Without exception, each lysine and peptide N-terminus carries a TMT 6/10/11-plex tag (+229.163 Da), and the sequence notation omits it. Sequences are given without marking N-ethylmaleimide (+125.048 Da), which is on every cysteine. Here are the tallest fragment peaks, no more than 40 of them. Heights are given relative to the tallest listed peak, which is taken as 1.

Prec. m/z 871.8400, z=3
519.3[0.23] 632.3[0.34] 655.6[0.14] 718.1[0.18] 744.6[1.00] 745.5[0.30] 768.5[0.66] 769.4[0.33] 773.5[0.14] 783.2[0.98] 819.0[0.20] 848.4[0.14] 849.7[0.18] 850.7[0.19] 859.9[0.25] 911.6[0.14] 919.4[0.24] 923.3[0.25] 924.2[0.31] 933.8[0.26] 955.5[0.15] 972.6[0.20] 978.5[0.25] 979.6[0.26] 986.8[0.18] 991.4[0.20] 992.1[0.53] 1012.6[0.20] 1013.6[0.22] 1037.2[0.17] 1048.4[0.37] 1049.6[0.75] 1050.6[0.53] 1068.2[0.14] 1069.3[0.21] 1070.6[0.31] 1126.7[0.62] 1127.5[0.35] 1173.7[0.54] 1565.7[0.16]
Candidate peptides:
#1 APVSALPLAPNNLGGGPIILGAESR 0.90
Modified residues: only the fixed ones | Chemical formula: C114[13C]4H198N31[15N]O34 | Bond coverage: 10 of 24 | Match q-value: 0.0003 | Neutral mass: 2612.498 Da | Residues whose order the peaks leave open: A1-A5, P7-L8, P10-L13, P17-I19, G21-R25
Fragment assignments: 744.6 b13 2+, 783.2 y16 2+, 1049.6 b9, 768.5 b6, 1126.7 y12, 1050.6 b9 13C, 1048.4 b20 2+, 1127.5 y12 13C, 632.3 y6, 769.4 b6 13C, 978.5 b8, 923.3 y19 2+, 519.3 y5, 1069.3 y11, 1012.6 y10, 955.5 y9, 655.6 b5

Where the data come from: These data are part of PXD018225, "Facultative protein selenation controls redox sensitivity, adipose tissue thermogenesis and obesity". The origin of the sample is Mus musculus. Proteins were subjected to digestion with trypsin. Mass spectrometer: LTQ Orbitrap Velos. Fragmentation method: CID. Fragment masses are of low resolution, good to about 0.5 m/z.